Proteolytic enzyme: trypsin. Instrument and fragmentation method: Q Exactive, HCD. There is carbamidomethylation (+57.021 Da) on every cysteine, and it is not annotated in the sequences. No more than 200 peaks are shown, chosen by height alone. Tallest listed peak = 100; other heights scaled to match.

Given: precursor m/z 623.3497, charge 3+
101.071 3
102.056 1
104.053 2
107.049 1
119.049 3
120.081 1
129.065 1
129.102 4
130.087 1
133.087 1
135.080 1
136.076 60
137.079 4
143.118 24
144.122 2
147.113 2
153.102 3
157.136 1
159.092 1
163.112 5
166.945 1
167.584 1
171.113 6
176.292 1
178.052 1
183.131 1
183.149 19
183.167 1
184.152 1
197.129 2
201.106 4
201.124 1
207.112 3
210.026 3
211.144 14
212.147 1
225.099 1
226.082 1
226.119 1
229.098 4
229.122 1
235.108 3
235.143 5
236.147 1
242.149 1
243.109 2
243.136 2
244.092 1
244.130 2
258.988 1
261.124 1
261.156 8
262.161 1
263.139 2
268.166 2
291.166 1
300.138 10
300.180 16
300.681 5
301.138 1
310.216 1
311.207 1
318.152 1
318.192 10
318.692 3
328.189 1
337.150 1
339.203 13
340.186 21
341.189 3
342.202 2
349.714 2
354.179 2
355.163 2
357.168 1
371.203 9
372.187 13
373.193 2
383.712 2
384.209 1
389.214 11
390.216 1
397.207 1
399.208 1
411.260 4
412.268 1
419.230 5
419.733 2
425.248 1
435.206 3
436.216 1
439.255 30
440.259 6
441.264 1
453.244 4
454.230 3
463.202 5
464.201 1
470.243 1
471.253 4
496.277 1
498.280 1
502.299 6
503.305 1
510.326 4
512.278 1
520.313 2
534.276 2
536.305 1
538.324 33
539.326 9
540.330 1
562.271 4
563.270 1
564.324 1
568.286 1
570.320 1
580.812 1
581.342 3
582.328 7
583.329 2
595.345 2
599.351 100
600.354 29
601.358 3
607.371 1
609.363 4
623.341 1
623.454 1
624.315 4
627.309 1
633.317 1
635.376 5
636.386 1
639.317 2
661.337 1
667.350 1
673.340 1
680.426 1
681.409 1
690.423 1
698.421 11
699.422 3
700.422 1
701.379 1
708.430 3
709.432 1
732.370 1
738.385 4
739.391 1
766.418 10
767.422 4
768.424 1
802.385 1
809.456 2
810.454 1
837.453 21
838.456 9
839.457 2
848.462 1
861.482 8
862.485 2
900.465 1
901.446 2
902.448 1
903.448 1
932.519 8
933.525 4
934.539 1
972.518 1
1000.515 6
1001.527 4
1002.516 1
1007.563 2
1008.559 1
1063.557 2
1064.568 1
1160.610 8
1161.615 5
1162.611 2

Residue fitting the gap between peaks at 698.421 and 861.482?
Between the peaks lies a gap of 163.061, matching tyrosine (Y), for which the residue mass is 163.063.

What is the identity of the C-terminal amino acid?
Lysine (K).

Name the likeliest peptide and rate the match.
GIPIEVVPMAYVPIQNK
Assignment confidence: 99%

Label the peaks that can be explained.
mz,ion
101.071,Q immonium
102.056,E immonium
104.053,M immonium
129.102,y1-H2O
130.087,y1-NH3
136.076,Y immonium
137.079,Y immonium iso1
143.118,a2
144.122,a2 iso1
147.113,y1
153.102,b2-H2O
171.113,b2
183.149,internal IP-CO
184.152,internal IP-CO iso1
197.129,internal VP
207.112,internal AY-CO
211.144,internal IP
212.147,internal IP iso1
235.108,internal AY
235.143,internal YV-CO
236.147,internal YV-CO iso1
242.149,internal IQ
243.109,internal QN
243.136,internal IE
244.130,y2-NH3
261.156,y2
262.161,y2 iso1
263.139,internal YV
268.166,b3
300.138,internal PMA
300.180,y5^2+
300.681,y5^2+ iso1
328.189,internal EVV
339.203,internal PIQ
340.186,internal PIE
341.189,internal PIE iso1
342.202,internal IEV
349.714,y6^2+
371.203,y3-H2O
372.187,y3-NH3
373.193,y3-NH3 iso1
389.214,y3
390.216,y3 iso1
399.208,internal VPMA
439.255,internal PIEV
440.259,internal PIEV iso1
441.264,internal PIEV iso2
453.244,internal PIQN
463.202,internal PMAY
464.201,internal PMAY iso1
502.299,y4
503.305,y4 iso1
538.324,internal PIEVV
539.326,internal PIEVV iso1
540.330,internal PIEVV iso2
562.271,internal PMAYV
563.270,internal PMAYV iso1
580.812,y10^2+
582.328,y5-NH3
583.329,y5-NH3 iso1
599.351,y5
600.354,y5 iso1
601.358,y5 iso2
609.363,b6
635.376,internal PIEVVP
690.423,b7-H2O
698.421,y6
699.422,y6 iso1
700.422,y6 iso2
708.430,b7
709.432,b7 iso1
861.482,y7
862.485,y7 iso1
932.519,y8
933.525,y8 iso1
1007.563,b10
1008.559,b10 iso1
1063.557,y9
1064.568,y9 iso1
1160.610,y10
1161.615,y10 iso1
1162.611,y10 iso2

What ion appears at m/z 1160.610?
m/z 1160.610 is identified as y10, representing the last 10 residues (PMAYVPIQNK), charge 1+.

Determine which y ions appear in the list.
y1, y2, y3, y4, y5, y6, y7, y8, y9 and y10.

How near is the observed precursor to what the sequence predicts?
Error in ppm: -0.3 (calculated m/z 623.3499).

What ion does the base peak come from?
Peak m/z 599.351 -> y5: the last 5 residues (PIQNK), charge 1+.